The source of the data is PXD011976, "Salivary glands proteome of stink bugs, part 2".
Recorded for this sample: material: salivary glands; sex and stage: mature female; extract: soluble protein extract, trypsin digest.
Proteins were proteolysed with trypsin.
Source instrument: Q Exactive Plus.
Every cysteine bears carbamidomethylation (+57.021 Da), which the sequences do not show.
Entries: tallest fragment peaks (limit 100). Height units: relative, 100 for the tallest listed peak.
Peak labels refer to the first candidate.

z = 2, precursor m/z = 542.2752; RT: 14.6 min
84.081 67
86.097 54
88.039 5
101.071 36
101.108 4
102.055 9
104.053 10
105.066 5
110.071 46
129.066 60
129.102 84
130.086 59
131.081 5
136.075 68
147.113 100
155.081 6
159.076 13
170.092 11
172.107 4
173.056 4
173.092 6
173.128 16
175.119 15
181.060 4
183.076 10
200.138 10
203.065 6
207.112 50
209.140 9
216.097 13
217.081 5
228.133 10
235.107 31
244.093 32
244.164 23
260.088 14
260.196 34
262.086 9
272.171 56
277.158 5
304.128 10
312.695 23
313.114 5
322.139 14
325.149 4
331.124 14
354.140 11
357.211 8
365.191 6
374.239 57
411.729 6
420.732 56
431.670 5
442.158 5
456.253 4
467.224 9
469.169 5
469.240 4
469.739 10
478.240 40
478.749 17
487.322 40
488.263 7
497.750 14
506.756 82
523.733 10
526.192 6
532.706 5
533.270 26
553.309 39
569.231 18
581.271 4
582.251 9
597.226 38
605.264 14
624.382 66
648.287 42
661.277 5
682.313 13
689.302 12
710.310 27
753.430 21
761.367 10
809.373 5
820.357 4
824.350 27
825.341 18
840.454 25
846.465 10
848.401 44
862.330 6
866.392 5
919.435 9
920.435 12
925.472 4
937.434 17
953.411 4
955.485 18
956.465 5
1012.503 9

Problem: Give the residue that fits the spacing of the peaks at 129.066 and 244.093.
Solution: The residue matching the gap of 115.027 is aspartate (D), residue mass 115.027.

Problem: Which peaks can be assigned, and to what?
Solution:
147.113 y1
260.196 y2
374.239 y3
487.322 y4
624.382 y5
312.695 y5 2+
753.430 y6
840.454 y7
420.732 y7 2+
955.485 y8
478.240 y8 2+
1012.503 y9
506.756 y9 2+
129.066 b2
244.093 b3
331.124 b4
597.226 b6
710.310 b7
824.350 b8
937.434 b9
129.102 y1-H2O
130.086 y1-NH3
357.211 y3-NH3
411.729 y7-H2O 2+
469.240 y8-H2O 2+
497.750 y9-H2O 2+
313.114 b4-H2O
442.158 b5-H2O
101.071 a2
216.097 a3
569.231 a6
682.313 a7
533.270 prec-H2O 2+
173.056 internal GD
200.138 internal IN-CO
203.065 internal DS
217.081 internal SE
228.133 internal IN
260.088 internal GDS
354.140 internal SEH
365.191 internal HIN
467.224 internal SEHI
469.169 internal DSEH
84.081 imm K-NH3
86.097 imm L/I
88.039 imm D
101.108 imm K
102.055 imm E
110.071 imm H

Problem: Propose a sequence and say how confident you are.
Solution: AGDSEHINLK
How sure: 99%
Other candidates: none close
Probable second peptide in the scan: YASICQANR [z=2] - y1 175.119, b2 235.107, b3 322.139, y5 648.287, y6 761.367, y7 848.401, y8 919.435